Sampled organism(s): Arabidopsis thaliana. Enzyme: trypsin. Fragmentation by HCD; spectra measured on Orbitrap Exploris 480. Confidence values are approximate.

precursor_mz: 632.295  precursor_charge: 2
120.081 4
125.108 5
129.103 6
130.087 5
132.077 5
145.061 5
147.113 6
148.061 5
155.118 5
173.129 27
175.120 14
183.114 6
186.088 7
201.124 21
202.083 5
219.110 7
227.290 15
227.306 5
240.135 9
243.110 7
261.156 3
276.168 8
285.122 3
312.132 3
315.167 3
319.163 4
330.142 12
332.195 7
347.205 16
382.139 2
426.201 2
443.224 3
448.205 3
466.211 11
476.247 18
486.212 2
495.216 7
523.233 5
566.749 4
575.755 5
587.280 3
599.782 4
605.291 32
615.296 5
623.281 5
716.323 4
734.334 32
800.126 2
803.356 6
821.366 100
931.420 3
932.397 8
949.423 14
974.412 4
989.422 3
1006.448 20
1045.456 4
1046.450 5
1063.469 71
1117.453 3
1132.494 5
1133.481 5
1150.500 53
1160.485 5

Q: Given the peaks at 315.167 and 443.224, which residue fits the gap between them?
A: The difference is 128.057, which corresponds to glutamine (Q), residue mass 128.059.

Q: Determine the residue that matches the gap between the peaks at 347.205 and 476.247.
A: Peak-to-peak difference 129.042; matches glutamate (E), residue mass 129.043.

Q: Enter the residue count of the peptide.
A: The peptide has 12 residues.

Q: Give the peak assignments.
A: 175.120 = y(1)+ | 276.168 = y(2)+ | 347.205 = y(3)+ | 476.247 = y(4)+ | 605.291 = y(5)+ | 734.334 = y(6)+ | 821.366 = y(7)+ | 949.423 = y(8)+ | 1006.448 = y(9)+ | 1063.469 = y(10)+ | 1150.500 = y(11)+ | 575.755 = y(11)++ | 201.124 = b(2)+ | 315.167 = b(4)+ | 443.224 = b(5)+ | 587.280 = y(5)-H2O+ | 716.323 = y(6)-H2O+ | 803.356 = y(7)-H2O+ | 931.420 = y(8)-H2O+ | 932.397 = y(8)-NH3+ | 466.211 = y(8)-H2O++ | 989.422 = y(9)-NH3+ | 495.216 = y(9)-NH3++ | 1045.456 = y(10)-H2O+ | 1046.450 = y(10)-NH3+ | 523.233 = y(10)-H2O++ | 1132.494 = y(11)-H2O+ | 1133.481 = y(11)-NH3+ | 566.749 = y(11)-H2O++ | 183.114 = b(2)-H2O+ | 240.135 = b(3)-H2O+ | 426.201 = b(5)-NH3+ | 173.129 = a(2)+ | 145.061 = SG internal | 186.088 = GQ internal | 202.083 = SGG internal | 243.110 = GGQ internal | 330.142 = SGGQ internal

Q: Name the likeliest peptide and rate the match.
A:
- LSGGQSEEEATR	99%

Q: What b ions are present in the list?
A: b2, b4 and b5.

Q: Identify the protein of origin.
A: Fructose-bisphosphate aldolase 6, cytosolic (FBA6, Q9SJQ9), residues 265 to 276 (other genes whose proteins hold it: 3).

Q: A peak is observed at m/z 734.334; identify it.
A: Peak at m/z 734.334, assigned y(6)+: the last 6 residues (EEEATR), charge 1+.

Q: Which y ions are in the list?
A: y1, y2, y3, y4, y5, y6, y7, y8, y9, y10 and y11.